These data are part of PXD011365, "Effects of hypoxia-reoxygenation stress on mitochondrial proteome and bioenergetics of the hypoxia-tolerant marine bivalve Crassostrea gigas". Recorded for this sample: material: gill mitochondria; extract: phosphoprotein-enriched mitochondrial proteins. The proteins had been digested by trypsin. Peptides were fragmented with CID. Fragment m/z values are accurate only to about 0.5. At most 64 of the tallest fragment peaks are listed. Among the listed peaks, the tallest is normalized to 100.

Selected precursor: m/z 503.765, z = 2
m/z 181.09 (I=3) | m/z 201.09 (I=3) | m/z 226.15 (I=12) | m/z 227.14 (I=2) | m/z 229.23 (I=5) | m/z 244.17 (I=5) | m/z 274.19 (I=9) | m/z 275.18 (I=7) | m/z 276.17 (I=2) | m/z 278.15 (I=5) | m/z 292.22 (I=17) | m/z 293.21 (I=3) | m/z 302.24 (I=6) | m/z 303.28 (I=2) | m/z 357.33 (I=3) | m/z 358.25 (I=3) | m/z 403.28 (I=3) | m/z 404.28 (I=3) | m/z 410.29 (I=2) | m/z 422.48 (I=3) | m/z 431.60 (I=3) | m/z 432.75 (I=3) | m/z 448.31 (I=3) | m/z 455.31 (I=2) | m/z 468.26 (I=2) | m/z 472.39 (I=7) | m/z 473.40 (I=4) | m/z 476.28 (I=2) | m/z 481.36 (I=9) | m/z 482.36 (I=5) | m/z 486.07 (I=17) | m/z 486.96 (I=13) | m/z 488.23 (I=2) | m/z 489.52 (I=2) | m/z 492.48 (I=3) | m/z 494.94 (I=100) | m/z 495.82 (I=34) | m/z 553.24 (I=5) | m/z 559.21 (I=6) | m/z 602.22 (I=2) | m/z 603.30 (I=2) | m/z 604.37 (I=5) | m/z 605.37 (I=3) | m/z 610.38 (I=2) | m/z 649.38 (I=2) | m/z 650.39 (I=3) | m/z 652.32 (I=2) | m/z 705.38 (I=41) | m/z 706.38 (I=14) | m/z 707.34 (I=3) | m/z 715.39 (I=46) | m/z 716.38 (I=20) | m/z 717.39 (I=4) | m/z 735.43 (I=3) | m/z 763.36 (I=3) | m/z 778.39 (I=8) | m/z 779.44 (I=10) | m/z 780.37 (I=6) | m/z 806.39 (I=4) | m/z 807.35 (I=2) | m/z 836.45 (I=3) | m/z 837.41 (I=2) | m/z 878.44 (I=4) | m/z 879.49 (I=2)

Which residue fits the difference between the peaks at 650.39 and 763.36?
Peak-to-peak difference 112.97; matches leucine or isoleucine (L/I), residue mass 113.08.

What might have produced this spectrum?
YQGVSDIPK
How sure: almost certain, 99%

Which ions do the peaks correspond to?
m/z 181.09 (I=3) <none> | m/z 201.09 (I=3) <none> | m/z 226.15 (I=12) <y2-H2O> | m/z 227.14 (I=2) <none> | m/z 229.23 (I=5) <none> | m/z 244.17 (I=5) <y2> | m/z 274.19 (I=9) <b2-H2O> | m/z 275.18 (I=7) <none> | m/z 276.17 (I=2) <none> | m/z 278.15 (I=5) <none> | m/z 292.22 (I=17) <b2> | m/z 293.21 (I=3) <none> | m/z 302.24 (I=6) <none> | m/z 303.28 (I=2) <none> | m/z 357.33 (I=3) <y3> | m/z 358.25 (I=3) <none> | m/z 403.28 (I=3) <none> | m/z 404.28 (I=3) <none> | m/z 410.29 (I=2) <none> | m/z 422.48 (I=3) <none> | m/z 431.60 (I=3) <none> | m/z 432.75 (I=3) <none> | m/z 448.31 (I=3) <b4> | m/z 455.31 (I=2) <y4-NH3> | m/z 468.26 (I=2) <none> | m/z 472.39 (I=7) <y4> | m/z 473.40 (I=4) <none> | m/z 476.28 (I=2) <none> | m/z 481.36 (I=9) <none> | m/z 482.36 (I=5) <none> | m/z 486.07 (I=17) <none> | m/z 486.96 (I=13) <none> | m/z 488.23 (I=2) <none> | m/z 489.52 (I=2) <none> | m/z 492.48 (I=3) <none> | m/z 494.94 (I=100) <precursor-H2O++> | m/z 495.82 (I=34) <none> | m/z 553.24 (I=5) <none> | m/z 559.21 (I=6) <y5> | m/z 602.22 (I=2) <none> | m/z 603.30 (I=2) <none> | m/z 604.37 (I=5) <none> | m/z 605.37 (I=3) <none> | m/z 610.38 (I=2) <none> | m/z 649.38 (I=2) <none> | m/z 650.39 (I=3) <b6> | m/z 652.32 (I=2) <none> | m/z 705.38 (I=41) <none> | m/z 706.38 (I=14) <none> | m/z 707.34 (I=3) <none> | m/z 715.39 (I=46) <y7> | m/z 716.38 (I=20) <y7 iso1> | m/z 717.39 (I=4) <none> | m/z 735.43 (I=3) <none> | m/z 763.36 (I=3) <b7> | m/z 778.39 (I=8) <none> | m/z 779.44 (I=10) <none> | m/z 780.37 (I=6) <none> | m/z 806.39 (I=4) <none> | m/z 807.35 (I=2) <none> | m/z 836.45 (I=3) <none> | m/z 837.41 (I=2) <none> | m/z 878.44 (I=4) <none> | m/z 879.49 (I=2) <none>

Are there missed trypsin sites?
No.

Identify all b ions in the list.
b2, b4, b6 and b7.

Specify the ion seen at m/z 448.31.
The ion at m/z 448.31 is b4, corresponding to the first 4 residues (YQGV), charge 1+.

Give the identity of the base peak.
Peak at m/z 494.94, assigned precursor-H2O++: the whole peptide after loss of water.